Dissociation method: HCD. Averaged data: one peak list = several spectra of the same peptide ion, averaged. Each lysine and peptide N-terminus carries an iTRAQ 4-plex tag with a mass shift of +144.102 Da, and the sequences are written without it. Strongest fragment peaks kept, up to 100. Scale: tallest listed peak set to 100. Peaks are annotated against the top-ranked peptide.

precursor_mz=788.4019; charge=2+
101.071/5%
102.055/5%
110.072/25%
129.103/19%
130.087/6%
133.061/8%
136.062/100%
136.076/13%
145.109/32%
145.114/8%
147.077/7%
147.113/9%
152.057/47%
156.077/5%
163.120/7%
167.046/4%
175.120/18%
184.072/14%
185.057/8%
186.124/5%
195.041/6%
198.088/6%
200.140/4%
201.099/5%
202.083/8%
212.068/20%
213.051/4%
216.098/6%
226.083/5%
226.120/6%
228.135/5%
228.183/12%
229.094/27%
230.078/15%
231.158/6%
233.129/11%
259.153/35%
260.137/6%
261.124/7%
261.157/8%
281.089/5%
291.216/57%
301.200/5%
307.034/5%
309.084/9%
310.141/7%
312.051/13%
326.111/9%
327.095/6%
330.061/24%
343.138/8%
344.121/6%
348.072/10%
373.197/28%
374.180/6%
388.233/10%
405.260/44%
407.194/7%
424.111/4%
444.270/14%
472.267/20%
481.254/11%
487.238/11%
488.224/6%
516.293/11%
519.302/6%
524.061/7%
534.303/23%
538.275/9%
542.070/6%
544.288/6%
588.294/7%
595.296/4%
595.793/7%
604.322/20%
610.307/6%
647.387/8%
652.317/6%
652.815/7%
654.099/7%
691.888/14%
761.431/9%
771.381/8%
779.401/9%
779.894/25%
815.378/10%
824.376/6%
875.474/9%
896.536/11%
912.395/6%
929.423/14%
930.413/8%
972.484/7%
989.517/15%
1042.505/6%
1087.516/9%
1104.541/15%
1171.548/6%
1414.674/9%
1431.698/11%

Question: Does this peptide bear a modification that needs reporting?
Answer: The answer is no.

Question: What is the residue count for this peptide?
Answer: 11 amino acid residues.

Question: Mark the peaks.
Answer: y1 at 291.22; y2 at 405.26; y3 at 534.30; y4 at 647.39; y5 at 761.43; y6 at 875.47; y7 at 989.52; y8 at 1104.54; b1 at 259.15; b2 at 373.20; b3 at 472.27; b6 at 815.38; b7 at 929.42; b8 at 1042.51; b9 at 1171.55; y2-NH3 at 388.23; y3-H2O at 516.29; y7-NH3 at 972.48; y8-NH3 at 1087.52; b7-NH3 at 912.40; a1 at 231.16; a3 at 444.27; precursor-H2O++ at 779.40; precursor-NH3++ at 779.89; int(NNN) at 343.14; int(DNN) at 344.12; imm. E at 102.06; whole tag at 145.11; b7 isotope at 930.41

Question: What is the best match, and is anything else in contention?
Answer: NNVDNNNIENK
Estimated probability: 0.99

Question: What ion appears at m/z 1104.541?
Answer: What appears at m/z 1104.541 is y8, namely the last 8 residues (DNNNIENK), charge 1+.

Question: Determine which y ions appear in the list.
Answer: y1, y2, y3, y4, y5, y6, y7 and y8.

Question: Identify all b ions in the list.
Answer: b1, b2, b3, b6, b7, b8 and b9.